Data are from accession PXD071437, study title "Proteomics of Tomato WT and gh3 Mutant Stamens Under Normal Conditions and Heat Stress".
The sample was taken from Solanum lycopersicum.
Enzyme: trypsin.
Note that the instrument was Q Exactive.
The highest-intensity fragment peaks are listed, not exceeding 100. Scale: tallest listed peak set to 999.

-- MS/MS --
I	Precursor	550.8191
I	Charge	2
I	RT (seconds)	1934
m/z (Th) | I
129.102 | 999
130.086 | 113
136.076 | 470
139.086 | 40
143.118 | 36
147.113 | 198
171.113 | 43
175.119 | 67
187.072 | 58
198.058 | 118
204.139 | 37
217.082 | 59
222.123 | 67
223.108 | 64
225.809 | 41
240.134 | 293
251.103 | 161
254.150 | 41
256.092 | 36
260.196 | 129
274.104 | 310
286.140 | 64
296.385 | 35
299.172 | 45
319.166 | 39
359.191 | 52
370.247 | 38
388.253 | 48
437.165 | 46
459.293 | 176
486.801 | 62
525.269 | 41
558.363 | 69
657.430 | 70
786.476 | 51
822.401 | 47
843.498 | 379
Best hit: EKGEVVAQLK
Chance of being right: 99%
Modifications: none
Elemental formula: C48H85N13O16
Mass error: -0.1 ppm
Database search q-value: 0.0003
Source protein: asparagine--tRNA ligase (A0A3Q7IKX3)
Organism: Solanum lycopersicum
Measured neutral mass: 1099.624 Da
Residues whose order the peaks leave open: E1-K2
Peak annotations: 129.102 y1-H2O, 130.086 y1-NH3, 147.113 y1, 240.134 b2-H2O, 260.196 y2, 286.140 int GEV, 299.172 int VAQ, 370.247 y3-H2O, 388.253 y3, 459.293 y4, 525.269 b5-H2O, 558.363 y5, 657.430 y6, 786.476 y7, 843.498 y8